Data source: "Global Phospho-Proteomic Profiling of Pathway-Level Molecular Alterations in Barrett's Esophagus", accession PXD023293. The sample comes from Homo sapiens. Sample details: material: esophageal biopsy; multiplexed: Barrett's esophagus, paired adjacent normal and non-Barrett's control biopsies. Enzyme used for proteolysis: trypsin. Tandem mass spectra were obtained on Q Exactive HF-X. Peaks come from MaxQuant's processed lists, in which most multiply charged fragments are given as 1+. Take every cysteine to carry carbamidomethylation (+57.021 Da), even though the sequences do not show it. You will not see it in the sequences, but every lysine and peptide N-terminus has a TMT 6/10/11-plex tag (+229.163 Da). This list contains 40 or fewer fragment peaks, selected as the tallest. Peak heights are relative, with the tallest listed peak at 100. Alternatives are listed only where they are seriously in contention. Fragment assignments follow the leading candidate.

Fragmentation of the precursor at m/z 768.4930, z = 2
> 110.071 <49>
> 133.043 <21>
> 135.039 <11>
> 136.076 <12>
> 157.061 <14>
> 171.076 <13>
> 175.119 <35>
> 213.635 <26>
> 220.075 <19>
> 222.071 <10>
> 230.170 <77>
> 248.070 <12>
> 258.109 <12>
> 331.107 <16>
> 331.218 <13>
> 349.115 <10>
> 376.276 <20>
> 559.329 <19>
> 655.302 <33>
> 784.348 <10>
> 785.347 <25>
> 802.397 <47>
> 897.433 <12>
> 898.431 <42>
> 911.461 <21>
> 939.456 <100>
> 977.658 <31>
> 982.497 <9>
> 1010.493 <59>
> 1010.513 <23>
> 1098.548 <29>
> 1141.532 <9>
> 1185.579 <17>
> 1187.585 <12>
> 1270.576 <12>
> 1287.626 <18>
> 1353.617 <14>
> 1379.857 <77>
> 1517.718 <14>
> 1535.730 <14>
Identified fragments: y1 +K = 376.276; y4 +MIK = 977.658; b1 +T = 331.218; b3 +LD = 559.329; intact tag = 230.170
ID: TLDMIKK (confidence 90%)
Mods: only the fixed ones
Calculated mass: 1534.9725 Da
Mass error: -0.7 ppm
Explained intensity: 16%
Bonds covered: 3 of 6